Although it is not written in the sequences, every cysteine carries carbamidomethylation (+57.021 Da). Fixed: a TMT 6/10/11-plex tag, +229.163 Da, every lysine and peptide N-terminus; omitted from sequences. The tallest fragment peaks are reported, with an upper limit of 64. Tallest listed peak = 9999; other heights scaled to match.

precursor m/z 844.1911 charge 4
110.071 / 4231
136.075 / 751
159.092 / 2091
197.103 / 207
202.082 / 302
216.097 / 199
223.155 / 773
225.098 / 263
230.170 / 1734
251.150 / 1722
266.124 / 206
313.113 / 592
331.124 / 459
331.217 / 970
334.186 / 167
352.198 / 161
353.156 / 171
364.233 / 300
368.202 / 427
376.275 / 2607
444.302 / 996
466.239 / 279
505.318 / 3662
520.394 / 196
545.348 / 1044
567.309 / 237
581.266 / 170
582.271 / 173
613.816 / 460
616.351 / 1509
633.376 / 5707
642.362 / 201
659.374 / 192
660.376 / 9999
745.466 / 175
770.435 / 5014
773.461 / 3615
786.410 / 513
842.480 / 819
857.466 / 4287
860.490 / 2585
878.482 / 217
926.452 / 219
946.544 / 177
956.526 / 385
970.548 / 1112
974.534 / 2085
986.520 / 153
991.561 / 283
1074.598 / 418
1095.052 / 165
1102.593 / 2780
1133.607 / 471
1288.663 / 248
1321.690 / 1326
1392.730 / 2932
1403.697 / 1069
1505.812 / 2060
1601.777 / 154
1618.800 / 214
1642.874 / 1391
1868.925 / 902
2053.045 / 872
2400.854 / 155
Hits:
- TLTDISNQWDNTLHLASTYLSHQEK (very strong, 99%)
Monoisotopic mass: 3372.7356 Da
Matched intensity: 96%
Cleavages seen: 22 of 24
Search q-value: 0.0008
Taxon: Homo sapiens
Fragment ions: {"376.275": "y1", "505.318": "y2", "633.376": "y3", "770.435": "y4", "857.466": "y5", "970.548": "y6", "1133.607": "y7", "567.309": "y7(2+)", "1321.690": "y9", "1392.730": "y10", "1505.812": "y11", "1642.874": "y12", "878.482": "y13(2+)", "331.217": "b1", "444.302": "b2", "545.348": "b3", "660.376": "b4", "773.461": "b5", "860.490": "b6", "974.534": "b7", "1102.593": "b8", "1288.663": "b9", "1403.697": "b10", "1618.800": "b12", "1868.925": "b14", "2053.045": "b16", "616.351": "y3-17", "642.362": "b4-18", "842.480": "b6-18", "956.526": "b7-18", "926.452": "b14-17(2+)", "745.466": "a5", "946.544": "a7", "1074.598": "a8", "197.103": "int(SH-28)", "202.082": "int(SN)", "216.097": "int(NT)", "223.155": "int(LH-28)", "225.098": "int(SH)", "251.150": "int(LH)", "266.124": "int(HQ)", "313.113": "int(DNT-18)", "331.124": "int(DNT)", "334.186": "int(TLH-18)", "352.198": "int(TLH)", "353.156": "int(SHQ)", "364.233": "int(LHL)", "466.239": "int(NTLH)", "110.071": "H immonium", "136.075": "Y immonium", "159.092": "W immonium", "230.170": "tag ion"}

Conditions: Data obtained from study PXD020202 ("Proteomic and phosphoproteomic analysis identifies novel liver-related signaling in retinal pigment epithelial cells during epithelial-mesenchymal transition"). This one is from Homo sapiens. Sample conditions: strain: hiPSC-derived retinal pigment epithelium (from IMR-90 fibroblast iPSCs); material: cells. Digestion was done with trypsin. Instrument used: Q Exactive. Fragment m/z values are singly charged equivalents where a charge could be assigned, and as recorded otherwise.